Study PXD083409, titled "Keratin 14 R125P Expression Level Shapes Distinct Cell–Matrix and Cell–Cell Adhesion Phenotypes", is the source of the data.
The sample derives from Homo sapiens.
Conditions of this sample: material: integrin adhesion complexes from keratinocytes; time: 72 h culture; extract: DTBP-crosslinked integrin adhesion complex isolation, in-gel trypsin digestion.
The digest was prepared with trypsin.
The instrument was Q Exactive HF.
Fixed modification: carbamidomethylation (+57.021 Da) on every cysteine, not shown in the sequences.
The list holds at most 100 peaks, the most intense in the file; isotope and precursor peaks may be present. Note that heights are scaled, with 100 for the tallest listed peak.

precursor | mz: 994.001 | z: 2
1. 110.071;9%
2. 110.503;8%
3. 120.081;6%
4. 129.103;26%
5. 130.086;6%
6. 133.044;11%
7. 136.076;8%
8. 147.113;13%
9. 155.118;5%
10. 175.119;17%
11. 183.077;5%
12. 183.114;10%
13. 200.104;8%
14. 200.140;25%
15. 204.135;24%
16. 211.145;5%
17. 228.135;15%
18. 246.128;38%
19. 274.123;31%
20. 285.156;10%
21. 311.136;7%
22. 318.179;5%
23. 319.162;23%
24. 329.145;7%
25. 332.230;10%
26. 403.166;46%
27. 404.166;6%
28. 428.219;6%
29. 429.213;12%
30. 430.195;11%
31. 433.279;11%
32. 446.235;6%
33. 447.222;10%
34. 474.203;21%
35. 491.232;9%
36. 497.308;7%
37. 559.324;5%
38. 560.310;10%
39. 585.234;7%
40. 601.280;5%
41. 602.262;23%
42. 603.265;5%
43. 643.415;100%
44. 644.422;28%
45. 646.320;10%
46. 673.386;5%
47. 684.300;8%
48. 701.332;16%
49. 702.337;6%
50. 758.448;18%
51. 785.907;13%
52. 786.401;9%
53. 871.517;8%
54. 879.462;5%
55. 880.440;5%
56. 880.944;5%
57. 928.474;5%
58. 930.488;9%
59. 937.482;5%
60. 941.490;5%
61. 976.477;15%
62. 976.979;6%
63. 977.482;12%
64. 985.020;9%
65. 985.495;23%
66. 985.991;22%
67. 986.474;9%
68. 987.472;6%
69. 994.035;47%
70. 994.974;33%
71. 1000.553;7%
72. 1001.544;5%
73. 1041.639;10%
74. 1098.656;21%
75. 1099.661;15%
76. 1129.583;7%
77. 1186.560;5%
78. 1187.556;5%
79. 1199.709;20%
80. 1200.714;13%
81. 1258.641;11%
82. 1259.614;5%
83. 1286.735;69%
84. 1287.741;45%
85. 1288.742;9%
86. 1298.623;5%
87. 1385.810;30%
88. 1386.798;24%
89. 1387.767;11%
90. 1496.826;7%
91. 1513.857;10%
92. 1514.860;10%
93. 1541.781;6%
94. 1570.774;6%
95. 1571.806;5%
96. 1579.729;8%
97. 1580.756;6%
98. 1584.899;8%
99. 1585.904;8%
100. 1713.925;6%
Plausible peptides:
1. QAEVFRDTVHMLLEWL	65%
Neutral mass: 1985.987 Da
Matched peaks: 110.07 = H immonium, 120.08 = F immonium, 183.08 = b2-NH3, 200.10 = b2, 311.14 = b3-H2O, 318.18 = y2, 329.15 = b3, 428.22 = b4, 429.21 = y3-H2O, 447.22 = y3, 560.31 = y4, 673.39 = y5, 928.47 = b15++, 941.49 = y7, 985.02 = precursor-H2O++, 985.50 = precursor-NH3++, 985.99 = precursor-NH3++ isotope, 1541.78 = y12-H2O